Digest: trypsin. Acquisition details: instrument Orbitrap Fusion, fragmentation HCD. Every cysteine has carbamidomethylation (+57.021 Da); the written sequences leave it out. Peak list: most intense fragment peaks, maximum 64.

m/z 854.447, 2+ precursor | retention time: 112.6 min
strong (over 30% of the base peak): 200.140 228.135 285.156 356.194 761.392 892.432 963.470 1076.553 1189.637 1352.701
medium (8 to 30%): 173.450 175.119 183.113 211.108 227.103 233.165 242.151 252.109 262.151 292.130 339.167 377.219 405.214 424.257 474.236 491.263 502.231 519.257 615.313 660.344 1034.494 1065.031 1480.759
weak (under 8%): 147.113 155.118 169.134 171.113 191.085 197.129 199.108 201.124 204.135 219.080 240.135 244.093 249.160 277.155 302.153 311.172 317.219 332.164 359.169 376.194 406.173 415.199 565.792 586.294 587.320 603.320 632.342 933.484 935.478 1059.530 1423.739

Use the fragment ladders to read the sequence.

Precursor m/z 854.447, charge 2+, neutral mass 1706.879 Da.

We read the y series from the C-terminus, starting from water plus a proton (19.018):
y1 175.119: +156.101 = R
y2 262.151: +87.032 = S
y3 376.194: +114.043 = N
y5 603.320: +227.126 = possibly A + R, or L/I + N, or Q + V (order not shown)
y6 660.344: +57.024 = G
y7 761.392: +101.048 = T
y8 892.432: +131.040 = M
y9 963.470: +71.038 = A
y10 1076.553: +113.083 = L/I
y11 1189.637: +113.084 = L/I
y12 1352.701: +163.064 = Y
y13 1423.739: +71.038 = A
y14 1480.759: +57.020 = G
From the last y ion up to MH+: 227.13 = possibly A + R, or L/I + N, or Q + V (order not shown)

b fragments, read from the N-terminus, starting with one proton (1.007):
b2 228.135: +227.128 = possibly A + R, or L/I + N, or Q + V (order not shown)
b3 285.156: +57.021 = G
b4 356.194: +71.038 = A
b5 519.257: +163.063 = Y
b6 632.342: +113.085 = L/I

The steps fix [gap 227.128]GAYLLAMTG[gap 227.126]NSR, where a mass stands for residues that they leave open. L stands for leucine or isoleucine, which have the same mass.

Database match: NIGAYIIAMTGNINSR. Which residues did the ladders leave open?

227.128 Da is NI, whose residues add up to 227.127.
227.126 Da is NI, whose residues add up to 227.127.
Total: 1706.877 Da calculated, 1706.879 Da from the precursor.

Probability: 99%
Peak labels:
- 175.12: y1 +R
- 262.15: y2 +S
- 376.19: y3 +N
- 603.32: y5 +NI
- 660.34: y6 +G
- 761.39: y7 +T
- 892.43: y8 +M
- 963.47: y9 +A
- 1076.55: y10 +I
- 1189.64: y11 +I
- 1352.70: y12 +Y
- 1423.74: y13 +A
- 1480.76: y14 +G
- 228.14: b2 +NI
- 285.16: b3 +G
- 356.19: b4 +A
- 519.26: b5 +Y
- 632.34: b6 +I
- 359.17: y3-NH3
- 586.29: y5-NH3
- 1059.53: y10-NH3
- 211.11: b2-NH3
- 339.17: b4-NH3
- 502.23: b5-NH3
- 615.31: b6-NH3
- 200.14: a2
- 491.26: a5
- 171.11: internal IG
- 242.15: internal IGA
- 249.16: internal YI-CO
- 277.16: internal YI
- 292.13: internal GAY
- 405.21: internal IGAY